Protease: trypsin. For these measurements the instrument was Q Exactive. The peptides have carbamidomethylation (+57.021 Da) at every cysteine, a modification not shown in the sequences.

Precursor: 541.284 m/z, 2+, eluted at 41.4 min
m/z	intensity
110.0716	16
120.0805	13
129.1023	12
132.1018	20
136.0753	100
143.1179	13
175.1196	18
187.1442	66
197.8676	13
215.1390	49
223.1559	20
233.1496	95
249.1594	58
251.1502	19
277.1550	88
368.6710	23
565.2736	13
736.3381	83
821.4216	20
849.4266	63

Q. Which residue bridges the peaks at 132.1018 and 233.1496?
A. Subtraction gives 101.0478, which matches the residue mass of threonine (T) (101.0477).

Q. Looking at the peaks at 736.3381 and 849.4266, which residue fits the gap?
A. The distance between the peaks is 113.0885, which fits the residue mass of leucine or isoleucine (L/I), 113.0841.

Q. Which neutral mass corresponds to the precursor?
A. A neutral mass of 1080.553 Da follows from (m/z − 1.00728) × 2.

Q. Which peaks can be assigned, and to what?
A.
* 132.10 = y1 +L
* 233.15 = y2 +T
* 251.15 = b2 +HI
* 565.27 = b5 +GEQ
* 736.34 = b7 +NG
* 368.67 = b7 2+
* 849.43 = b8 +L
* 215.14 = y2-H2O
* 223.16 = a2
* 821.42 = a8
* 110.07 = imm. H

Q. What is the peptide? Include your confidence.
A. HIGEQNGLTL [0.99]

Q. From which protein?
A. Urokinase-type plasminogen activator (PLAU, A0A8C0REM2), residues 534 to 543.

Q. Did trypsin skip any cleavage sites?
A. There are none.